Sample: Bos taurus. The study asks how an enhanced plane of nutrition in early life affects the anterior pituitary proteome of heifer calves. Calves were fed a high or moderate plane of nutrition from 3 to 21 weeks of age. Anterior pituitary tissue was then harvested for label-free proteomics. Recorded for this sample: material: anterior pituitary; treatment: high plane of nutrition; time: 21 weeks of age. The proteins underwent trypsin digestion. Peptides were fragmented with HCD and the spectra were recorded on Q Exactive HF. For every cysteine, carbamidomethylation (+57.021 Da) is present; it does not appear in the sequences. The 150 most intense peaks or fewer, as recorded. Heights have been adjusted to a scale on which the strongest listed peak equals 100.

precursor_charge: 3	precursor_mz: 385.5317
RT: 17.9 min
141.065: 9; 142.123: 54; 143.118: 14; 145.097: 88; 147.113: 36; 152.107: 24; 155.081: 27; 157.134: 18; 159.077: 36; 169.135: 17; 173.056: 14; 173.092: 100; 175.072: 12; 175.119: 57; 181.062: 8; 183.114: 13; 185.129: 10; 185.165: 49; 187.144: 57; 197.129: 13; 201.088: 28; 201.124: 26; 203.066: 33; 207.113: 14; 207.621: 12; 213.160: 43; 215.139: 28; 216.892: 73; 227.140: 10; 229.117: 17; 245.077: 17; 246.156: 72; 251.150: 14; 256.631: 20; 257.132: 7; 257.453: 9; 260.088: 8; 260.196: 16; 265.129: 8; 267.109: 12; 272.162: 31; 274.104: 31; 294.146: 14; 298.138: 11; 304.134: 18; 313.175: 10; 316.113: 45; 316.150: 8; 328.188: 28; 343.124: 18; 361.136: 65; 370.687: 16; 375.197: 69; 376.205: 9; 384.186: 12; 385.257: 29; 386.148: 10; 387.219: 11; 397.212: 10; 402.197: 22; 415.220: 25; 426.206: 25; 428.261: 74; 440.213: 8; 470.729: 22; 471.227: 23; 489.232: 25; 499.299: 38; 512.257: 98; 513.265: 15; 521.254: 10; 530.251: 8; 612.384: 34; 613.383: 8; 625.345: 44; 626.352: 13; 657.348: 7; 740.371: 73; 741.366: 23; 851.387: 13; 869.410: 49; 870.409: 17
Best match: LTAEDLHEAR [99%]
PTMs: none; Formula: C48H79N15O18; Theoretical neutral mass: 1153.5728 Da; Mass error: +0.4 ppm; Bond coverage: 9 of 9; Residues the ladder does not order: none
Fragment ions: 512.26: y4, 740.37: y6, 246.16: y2, 375.20: y3, 175.12: y1, 187.14: a2, 869.41: y7, 316.11: internal-AED, 625.35: y5, 215.14: b2, 426.21: y7-H2O++, 415.22: b4, 471.23: y8++ isotope, 470.73: y8++, 256.63: y4++, 870.41: y7 isotope, 370.69: y6++, 513.27: y4 isotope, 626.35: y5 isotope, 197.13: b2-H2O, 313.18: y5++, 521.25: y9++, 397.21: b4-H2O, 530.25: b5, 257.13: y4++ isotope